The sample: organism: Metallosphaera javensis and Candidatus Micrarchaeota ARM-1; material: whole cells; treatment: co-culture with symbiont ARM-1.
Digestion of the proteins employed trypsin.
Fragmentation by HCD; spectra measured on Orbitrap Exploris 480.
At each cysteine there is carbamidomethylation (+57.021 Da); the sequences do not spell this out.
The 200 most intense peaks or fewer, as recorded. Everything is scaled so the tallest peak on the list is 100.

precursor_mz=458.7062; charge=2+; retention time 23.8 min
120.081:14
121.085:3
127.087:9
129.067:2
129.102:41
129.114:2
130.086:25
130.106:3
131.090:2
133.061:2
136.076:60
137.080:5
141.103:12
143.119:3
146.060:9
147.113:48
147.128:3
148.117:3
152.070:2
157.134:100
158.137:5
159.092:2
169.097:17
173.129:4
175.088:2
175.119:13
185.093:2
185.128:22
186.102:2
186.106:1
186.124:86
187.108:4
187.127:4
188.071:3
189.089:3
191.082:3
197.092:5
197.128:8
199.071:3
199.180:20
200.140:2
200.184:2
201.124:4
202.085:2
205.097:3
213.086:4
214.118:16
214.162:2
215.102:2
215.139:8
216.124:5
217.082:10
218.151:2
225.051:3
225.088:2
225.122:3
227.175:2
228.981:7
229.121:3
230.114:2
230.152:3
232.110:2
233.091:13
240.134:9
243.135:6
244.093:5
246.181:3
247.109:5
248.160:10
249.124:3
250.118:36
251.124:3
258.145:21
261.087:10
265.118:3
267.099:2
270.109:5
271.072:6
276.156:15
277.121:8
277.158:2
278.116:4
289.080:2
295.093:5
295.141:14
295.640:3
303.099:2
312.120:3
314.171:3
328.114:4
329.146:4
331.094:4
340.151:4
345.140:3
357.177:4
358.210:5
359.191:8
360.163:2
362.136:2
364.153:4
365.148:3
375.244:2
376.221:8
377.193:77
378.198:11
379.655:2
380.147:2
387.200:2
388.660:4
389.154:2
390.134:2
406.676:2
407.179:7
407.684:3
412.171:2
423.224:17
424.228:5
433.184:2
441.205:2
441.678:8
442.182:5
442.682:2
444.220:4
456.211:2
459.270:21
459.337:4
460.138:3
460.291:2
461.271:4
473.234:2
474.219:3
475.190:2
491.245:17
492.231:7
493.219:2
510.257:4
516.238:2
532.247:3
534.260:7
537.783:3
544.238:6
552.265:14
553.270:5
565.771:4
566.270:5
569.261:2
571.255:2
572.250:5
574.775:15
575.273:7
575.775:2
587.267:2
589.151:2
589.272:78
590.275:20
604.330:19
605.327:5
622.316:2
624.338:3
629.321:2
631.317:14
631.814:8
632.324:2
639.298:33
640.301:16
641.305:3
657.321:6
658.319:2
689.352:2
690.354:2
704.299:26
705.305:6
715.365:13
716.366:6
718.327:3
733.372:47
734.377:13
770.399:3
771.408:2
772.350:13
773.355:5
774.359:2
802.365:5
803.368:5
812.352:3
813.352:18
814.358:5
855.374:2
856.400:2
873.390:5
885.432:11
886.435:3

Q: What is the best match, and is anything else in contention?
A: NYSEFEK
ID confidence: 0.99

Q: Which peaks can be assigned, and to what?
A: 147.11 [y1], 276.16 [y2], 423.22 [y3], 552.27 [y4], 639.30 [y5], 802.37 [y6], 278.12 [b2], 365.15 [b3], 129.10 [y1-H2O], 130.09 [y1-NH3], 258.15 [y2-H2O], 534.26 [y4-H2O], 261.09 [b2-NH3], 250.12 [a2], 362.14 [internal YSE-H2O], 364.15 [internal SEF], 380.15 [internal YSE], 120.08 [Imm-F], 136.08 [Imm-Y], 121.09 [Imm-F M+1], 130.11 [y1-H2O M+1], 131.09 [y1-NH3 M+1], 137.08 [Imm-Y M+1], 148.12 [y1 M+1], 251.12 [a2 M+1], 277.16 [y2 M+1], 424.23 [y3 M+1], 553.27 [y4 M+1], 640.30 [y5 M+1], 641.31 [y5 M+2]

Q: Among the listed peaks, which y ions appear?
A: y1, y2, y3, y4, y5 and y6.

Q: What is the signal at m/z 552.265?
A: The ion observed at m/z 552.265 is y4. It represents the last 4 residues (EFEK), charge 1+.

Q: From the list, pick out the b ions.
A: b2 and b3.